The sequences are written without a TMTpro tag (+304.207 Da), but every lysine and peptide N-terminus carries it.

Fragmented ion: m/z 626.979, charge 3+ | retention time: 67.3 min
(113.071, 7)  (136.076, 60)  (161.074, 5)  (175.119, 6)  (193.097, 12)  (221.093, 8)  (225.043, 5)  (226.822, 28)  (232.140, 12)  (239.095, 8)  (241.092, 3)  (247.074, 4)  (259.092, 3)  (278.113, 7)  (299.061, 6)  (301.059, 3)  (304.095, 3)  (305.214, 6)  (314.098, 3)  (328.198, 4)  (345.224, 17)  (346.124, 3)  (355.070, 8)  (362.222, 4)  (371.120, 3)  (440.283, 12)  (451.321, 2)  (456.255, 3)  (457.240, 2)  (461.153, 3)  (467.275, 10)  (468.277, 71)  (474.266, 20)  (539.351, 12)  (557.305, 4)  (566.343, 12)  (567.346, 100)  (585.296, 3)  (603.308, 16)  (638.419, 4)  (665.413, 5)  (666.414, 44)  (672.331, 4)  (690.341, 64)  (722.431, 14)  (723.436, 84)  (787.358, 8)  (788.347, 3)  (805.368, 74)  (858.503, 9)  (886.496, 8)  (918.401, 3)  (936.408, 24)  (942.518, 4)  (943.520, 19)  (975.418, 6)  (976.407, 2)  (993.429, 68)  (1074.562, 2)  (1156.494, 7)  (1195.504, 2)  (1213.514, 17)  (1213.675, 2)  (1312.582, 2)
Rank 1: YVVGYGMDSEELGR, 70%; or YVVGYGMDSEEIGR, 30%
Measured neutral mass: 1877.915 Da
Ion assignments under the best match:
136.076 → imm(Y)
175.119 → y1
193.097 → int. GY-CO
221.093 → int. GY
232.140 → y2
247.074 → int. MD
259.092 → int. EE
278.113 → int. GYG
304.095 → int. GMD
305.214 → tag ion
328.198 → y3-NH3
345.224 → y3
346.124 → int. SEE
440.283 → a1
456.255 → y4-H2O
457.240 → y4-NH3
461.153 → int. DSEE
468.277 → b1
474.266 → y4
539.351 → a2
567.346 → b2
585.296 → y5-H2O
603.308 → y5
638.419 → a3
666.414 → b3
672.331 → y6-H2O
690.341 → y6
723.436 → b4
787.358 → y7-H2O
788.347 → y7-NH3
805.368 → y7
858.503 → a5
886.496 → b5
918.401 → y8-H2O
936.408 → y8
943.520 → b6
975.418 → y9-H2O
976.407 → y9-NH3
993.429 → y9
1074.562 → b7
1156.494 → y10
1195.504 → y11-H2O
1213.514 → y11
1312.582 → y12

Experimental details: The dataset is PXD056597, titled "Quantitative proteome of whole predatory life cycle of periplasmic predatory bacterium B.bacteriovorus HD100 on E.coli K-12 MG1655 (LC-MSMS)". The specimen is from Bdellovibrio bacteriovorus HD100. The sample: strain: HD100 and K-12 MG1655; material: cell pellet; genotype: wild type; medium: Ca/HEPES buffer. Digestion enzyme: trypsin. Data were collected on Orbitrap Fusion Lumos.